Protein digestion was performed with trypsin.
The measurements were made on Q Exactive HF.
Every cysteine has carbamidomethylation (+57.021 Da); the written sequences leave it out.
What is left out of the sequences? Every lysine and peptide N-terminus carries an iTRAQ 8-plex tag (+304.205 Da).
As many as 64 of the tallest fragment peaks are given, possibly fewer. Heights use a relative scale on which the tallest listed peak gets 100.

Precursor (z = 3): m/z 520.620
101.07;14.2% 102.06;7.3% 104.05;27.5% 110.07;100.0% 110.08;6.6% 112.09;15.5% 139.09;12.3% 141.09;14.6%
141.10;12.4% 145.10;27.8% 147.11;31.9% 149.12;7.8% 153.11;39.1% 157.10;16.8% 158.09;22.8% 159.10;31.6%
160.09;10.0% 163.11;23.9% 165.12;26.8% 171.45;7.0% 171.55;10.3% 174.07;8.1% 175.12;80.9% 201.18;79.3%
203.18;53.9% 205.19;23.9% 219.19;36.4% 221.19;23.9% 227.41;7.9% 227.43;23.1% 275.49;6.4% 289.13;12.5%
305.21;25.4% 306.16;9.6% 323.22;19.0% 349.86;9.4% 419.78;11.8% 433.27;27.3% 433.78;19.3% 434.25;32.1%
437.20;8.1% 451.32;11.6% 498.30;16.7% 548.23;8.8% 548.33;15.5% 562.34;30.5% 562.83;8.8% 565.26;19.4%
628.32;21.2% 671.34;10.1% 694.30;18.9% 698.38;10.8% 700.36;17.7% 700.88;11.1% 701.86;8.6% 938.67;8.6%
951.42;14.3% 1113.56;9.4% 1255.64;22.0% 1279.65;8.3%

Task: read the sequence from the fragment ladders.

The 3+ precursor at m/z 520.620 corresponds to a neutral mass of 1558.838 Da.

Reading from the C-terminal end, the y series starts at water plus a proton (19.018):
y1 175.12: +156.10 = R
y2 306.16: +131.04 = M
y3 437.20: +131.04 = M
y4 565.26: +128.06 = Q
y5 694.30: +129.04 = E
Delta (MH+ - last y): 865.55 = perhaps E + K(+304.21), after taking off the terminal +304.21 (order unknown)

These steps get as far as {865.55}EQMMR, leaving the gaps open.

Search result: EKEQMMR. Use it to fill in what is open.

(itraq8)-EK(itraq8) weighs 865.548, for the gap of 865.55.
Whole peptide: calculated 1558.842 Da, measured 1558.838.

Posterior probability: 99%
Fragment matches: 175.12 y1, 306.16 y2, 437.20 y3, 565.26 y4, 694.30 y5, 434.25 b1, 433.78 b2++, 498.30 b3++, 562.34 b4++, 158.09 y1-NH3, 289.13 y2-NH3, 548.23 y4-NH3, 101.07 imm. Q, 102.06 imm. E, 104.05 imm. M, 112.09 imm. R-NH3